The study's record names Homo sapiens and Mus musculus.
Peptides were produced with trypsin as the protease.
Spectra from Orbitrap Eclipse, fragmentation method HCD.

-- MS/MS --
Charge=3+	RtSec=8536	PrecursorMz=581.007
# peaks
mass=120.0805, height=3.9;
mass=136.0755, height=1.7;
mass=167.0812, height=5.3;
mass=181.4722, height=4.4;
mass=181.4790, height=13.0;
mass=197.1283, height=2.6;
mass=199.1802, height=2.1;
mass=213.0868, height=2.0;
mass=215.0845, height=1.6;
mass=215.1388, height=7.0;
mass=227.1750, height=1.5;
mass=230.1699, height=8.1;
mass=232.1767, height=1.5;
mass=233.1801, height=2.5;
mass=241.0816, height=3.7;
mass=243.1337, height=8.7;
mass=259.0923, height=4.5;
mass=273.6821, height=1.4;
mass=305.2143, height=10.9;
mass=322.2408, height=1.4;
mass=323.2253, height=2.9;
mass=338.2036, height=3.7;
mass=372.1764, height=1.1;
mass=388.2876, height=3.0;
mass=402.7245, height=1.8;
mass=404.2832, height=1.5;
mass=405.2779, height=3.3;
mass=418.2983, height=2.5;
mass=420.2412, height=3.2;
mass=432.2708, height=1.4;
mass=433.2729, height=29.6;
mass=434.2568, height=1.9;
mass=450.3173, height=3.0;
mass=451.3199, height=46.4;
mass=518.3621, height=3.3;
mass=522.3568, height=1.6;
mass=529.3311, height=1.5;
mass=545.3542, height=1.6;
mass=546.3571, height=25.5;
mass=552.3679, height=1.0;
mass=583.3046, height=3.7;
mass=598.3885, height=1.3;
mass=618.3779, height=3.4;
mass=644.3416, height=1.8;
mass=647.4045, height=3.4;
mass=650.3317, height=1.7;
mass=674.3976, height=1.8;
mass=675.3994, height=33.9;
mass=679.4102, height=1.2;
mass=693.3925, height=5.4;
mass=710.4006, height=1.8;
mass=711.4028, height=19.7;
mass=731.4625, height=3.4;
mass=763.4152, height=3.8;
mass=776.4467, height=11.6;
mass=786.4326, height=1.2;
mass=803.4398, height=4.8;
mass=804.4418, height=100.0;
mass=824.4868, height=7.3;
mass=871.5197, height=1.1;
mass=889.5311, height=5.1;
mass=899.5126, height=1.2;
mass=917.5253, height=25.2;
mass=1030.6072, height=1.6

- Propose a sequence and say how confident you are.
  (tmtpro)-QLEEILEMK(tmtpro) (0.99)

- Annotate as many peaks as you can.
  451.32 (y1 +K(tmtpro)), 711.40 (y3 +EM), 824.49 (y4 +L), 433.27 (b1 +(tmtpro)-Q), 546.36 (b2 +L), 675.40 (b3 +E), 804.44 (b4 +E), 917.53 (b5 +I), 1030.61 (b6 +L), 693.39 (y3-H2O), 529.33 (b2-NH3), 786.43 (b4-H2O), 899.51 (b5-H2O), 405.28 (a1), 518.36 (a2), 647.40 (a3), 776.45 (a4), 889.53 (a5), 199.18 (int. IL-CO), 215.14 (int. LE-CO), 227.18 (int. IL), 241.08 (int. EE-H2O), 243.13 (int. LE), 259.09 (int. EE), 372.18 (int. LEE), 305.21 (intact tag)

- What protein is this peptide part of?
  ERC protein 2 (ERC2, O15083, Homo sapiens), residues 847 to 855 (other genes whose proteins hold it: 1).

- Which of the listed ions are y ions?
  y1, y3 and y4.

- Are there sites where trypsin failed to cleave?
  None.